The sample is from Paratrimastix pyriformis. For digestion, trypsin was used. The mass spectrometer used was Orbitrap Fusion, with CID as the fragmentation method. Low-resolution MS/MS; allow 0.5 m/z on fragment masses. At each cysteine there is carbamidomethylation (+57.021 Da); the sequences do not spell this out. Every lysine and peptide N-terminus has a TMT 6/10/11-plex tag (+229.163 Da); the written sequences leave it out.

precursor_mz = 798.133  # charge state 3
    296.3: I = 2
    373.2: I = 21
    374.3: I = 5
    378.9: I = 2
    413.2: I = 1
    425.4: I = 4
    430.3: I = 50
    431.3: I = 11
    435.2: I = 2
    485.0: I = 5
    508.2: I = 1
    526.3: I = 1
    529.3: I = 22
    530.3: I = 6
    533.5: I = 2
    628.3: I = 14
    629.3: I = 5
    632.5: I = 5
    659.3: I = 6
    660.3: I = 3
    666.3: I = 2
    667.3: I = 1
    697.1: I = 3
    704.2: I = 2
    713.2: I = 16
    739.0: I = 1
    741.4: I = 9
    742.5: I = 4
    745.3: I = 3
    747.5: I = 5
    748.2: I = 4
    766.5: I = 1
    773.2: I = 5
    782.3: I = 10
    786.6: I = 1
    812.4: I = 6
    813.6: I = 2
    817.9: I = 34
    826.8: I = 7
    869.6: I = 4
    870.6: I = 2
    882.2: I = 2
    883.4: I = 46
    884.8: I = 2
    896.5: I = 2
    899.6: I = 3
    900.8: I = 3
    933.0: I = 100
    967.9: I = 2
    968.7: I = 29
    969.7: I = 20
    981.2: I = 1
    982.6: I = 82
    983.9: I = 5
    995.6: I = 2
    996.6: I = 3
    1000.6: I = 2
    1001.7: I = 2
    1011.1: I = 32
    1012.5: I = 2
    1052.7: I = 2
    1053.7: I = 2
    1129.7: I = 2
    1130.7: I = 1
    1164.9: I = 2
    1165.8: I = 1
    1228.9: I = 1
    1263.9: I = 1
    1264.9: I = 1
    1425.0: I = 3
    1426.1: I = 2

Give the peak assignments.
373.2 y3, 430.3 y4, 529.3 y5, 628.3 y6, 741.4 y7, 812.4 y8, 899.6 y9, 1000.6 y10, 1129.7 y11, 713.2 y14^2+, 659.3 b4, 869.6 b6, 968.7 b7, 632.5 b10^2+, 697.1 b11^2+, 747.5 b12^2+, 883.4 b15^2+, 933.0 b16^2+, 782.3 b13-18^2+, 374.3 y3 M+1, 431.3 y4 M+1, 530.3 y5 M+1, 629.3 y6 M+1, 660.3 b4 M+1, 742.5 y7 M+1, 813.6 y8 M+1, 870.6 b6 M+1, 969.7 b7 M+1, 1001.7 y10 M+1, 1130.7 y11 M+1

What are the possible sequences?
1. WTAAPLVPVVETSALVVGPTR	high

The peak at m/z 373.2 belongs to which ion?
Identity of m/z 373.2: y3 - the last 3 residues (PTR), charge 1+.